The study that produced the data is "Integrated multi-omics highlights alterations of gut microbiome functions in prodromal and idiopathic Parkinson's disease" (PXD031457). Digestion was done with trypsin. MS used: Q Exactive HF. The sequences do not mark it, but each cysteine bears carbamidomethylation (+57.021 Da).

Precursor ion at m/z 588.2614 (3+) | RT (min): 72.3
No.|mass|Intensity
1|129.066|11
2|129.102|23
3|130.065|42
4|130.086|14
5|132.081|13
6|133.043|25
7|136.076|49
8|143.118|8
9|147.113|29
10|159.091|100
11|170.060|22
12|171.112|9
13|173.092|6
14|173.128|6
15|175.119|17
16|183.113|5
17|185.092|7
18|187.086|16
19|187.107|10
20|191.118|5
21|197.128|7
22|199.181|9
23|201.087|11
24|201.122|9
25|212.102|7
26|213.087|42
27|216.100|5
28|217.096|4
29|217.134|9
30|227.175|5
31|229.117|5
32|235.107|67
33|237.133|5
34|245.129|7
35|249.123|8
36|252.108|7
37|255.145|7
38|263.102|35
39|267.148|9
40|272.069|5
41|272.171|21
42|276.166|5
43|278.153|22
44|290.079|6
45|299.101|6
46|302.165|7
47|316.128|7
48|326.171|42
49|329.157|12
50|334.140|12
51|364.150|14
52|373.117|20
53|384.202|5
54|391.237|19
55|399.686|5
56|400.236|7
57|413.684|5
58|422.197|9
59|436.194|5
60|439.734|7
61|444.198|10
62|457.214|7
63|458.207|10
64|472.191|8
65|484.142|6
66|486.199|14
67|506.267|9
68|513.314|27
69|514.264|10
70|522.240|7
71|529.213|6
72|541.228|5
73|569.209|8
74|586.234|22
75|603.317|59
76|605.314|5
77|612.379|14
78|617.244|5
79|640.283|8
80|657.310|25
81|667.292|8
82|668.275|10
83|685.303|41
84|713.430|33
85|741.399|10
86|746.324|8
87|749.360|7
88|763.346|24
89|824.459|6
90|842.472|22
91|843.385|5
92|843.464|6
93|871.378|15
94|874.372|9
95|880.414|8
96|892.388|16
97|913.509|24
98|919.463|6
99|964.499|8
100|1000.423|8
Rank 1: YGNHGGVWECPDLMK (very high, 99%)
Modifications: only the fixed ones | Explained intensity: 46% | Bond coverage: 11 of 14 | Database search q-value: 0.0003 | Residues the ladder does not order: Y1-H4
Assignments: y1-H2O = 129.102, y1-NH3 = 130.086, immonium C(cam) = 133.043, immonium Y = 136.076, y1 = 147.113, immonium W = 159.091, HGG internal = 252.108, y2 = 278.153, y5++ = 302.165, PDL internal = 326.171, CPD internal = 373.117, y3 = 391.237, b8++ = 436.194, a4 = 444.198, PDLM internal = 457.214, b4 = 472.191, CPDL internal = 486.199, y4 = 506.267, b5 = 529.213, b6-NH3 = 569.209, b6 = 586.234, y5 = 603.317, a7 = 657.310, b7-H2O = 667.292, b7-NH3 = 668.275, b7 = 685.303, y6-NH3 = 746.324, y6 = 763.346, a8 = 843.385, b8 = 871.378, y7-H2O = 874.372, y7 = 892.388, b9 = 1000.423